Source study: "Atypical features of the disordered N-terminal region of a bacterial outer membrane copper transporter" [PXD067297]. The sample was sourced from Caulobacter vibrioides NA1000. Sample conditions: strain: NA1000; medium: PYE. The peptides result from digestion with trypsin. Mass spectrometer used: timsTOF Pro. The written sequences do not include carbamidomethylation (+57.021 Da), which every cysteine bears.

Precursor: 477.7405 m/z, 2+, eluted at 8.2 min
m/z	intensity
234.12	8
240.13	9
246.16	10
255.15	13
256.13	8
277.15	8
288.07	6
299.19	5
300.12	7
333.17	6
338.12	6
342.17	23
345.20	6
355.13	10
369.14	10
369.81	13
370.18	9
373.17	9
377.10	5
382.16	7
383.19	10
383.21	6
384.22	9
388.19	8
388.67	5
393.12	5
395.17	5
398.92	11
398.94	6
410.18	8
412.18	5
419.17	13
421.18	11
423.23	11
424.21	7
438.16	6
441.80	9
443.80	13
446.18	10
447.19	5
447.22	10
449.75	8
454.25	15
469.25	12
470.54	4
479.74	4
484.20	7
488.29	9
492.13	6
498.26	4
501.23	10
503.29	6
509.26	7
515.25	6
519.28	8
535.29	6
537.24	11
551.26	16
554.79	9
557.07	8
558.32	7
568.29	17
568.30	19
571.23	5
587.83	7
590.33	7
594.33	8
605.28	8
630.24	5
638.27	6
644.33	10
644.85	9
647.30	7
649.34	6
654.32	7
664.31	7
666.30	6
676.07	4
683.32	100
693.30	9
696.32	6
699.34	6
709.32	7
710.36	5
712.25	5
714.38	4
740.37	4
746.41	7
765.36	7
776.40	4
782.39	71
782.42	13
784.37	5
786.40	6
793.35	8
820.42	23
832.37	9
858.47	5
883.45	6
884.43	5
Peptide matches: {"ATVDNAHAR": "very strong, 99%"}
Molecular formula: C38H63N15O14 | Calculated mass: 953.4679 Da | Share of listed intensity explained: 33% | Cleavages seen: 7 of 8 | Protein match: Inositol monophosphatase (CCNA_00309, A0A0H3C6H7) | Species: Caulobacter vibrioides | Precursor neutral mass: 953.466 Da | Specificity: one end was not made by the enzyme | Order taken from the database: A8-R9
Assignments: y6 at 683.32 | y7 at 782.39 | y6^2+ at 342.17 | y5 at 568.30 | y5-NH3 at 551.26 | y4 at 454.25 | y7-NH3^2+ at 383.19 | y2 at 246.16 | b5 at 501.23 | b5-NH3 at 484.20 | b7 at 709.32 | y7-NH3 at 765.36 | y6-NH3 at 666.30 | y3 at 383.21 | y8 at 883.45